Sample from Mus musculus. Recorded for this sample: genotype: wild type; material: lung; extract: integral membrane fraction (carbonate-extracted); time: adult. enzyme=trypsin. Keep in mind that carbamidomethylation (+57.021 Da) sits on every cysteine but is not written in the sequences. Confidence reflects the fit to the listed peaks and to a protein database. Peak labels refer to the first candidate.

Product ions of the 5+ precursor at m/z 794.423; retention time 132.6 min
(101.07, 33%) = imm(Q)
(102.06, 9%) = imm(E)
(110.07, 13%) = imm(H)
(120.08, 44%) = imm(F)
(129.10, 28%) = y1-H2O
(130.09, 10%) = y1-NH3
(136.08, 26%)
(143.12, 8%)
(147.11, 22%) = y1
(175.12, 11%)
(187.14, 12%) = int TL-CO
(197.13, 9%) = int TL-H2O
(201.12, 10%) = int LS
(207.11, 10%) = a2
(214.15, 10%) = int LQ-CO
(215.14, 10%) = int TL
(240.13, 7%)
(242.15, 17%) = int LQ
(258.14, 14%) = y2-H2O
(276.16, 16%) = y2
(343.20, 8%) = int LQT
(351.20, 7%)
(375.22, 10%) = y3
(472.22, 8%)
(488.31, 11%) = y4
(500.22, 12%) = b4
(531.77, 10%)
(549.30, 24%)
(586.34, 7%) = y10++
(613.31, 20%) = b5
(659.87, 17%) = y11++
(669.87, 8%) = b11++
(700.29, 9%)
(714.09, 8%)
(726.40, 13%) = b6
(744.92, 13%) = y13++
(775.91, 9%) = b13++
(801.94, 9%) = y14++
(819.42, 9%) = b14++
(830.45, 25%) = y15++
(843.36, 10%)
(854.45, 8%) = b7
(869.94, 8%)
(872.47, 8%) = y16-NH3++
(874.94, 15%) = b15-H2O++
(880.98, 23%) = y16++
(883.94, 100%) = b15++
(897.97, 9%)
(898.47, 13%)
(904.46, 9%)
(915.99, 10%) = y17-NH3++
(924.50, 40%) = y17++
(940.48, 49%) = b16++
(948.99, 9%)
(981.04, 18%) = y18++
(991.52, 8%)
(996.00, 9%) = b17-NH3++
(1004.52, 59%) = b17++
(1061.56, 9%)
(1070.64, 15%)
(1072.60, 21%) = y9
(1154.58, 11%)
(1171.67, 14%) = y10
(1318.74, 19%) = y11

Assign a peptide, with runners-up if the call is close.
SFQHLLQTLNRPDSELQLSTGNGLFVNNDLKLVEK 99%

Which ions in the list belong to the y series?
y1, y2, y3, y4, y9, y10, y11, y13, y14, y15, y16, y17 and y18.

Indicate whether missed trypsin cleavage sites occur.
1, C-terminal to K31.

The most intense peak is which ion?
You are looking at b15++ at m/z 883.94, which corresponds to the first 15 residues (SFQHLLQTLNRPDSE), charge 2+.

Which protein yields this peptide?
Alpha-1-antitrypsin 1-1 (Serpina1a, P07758), residues 113 to 147 (other genes whose proteins hold it: 4).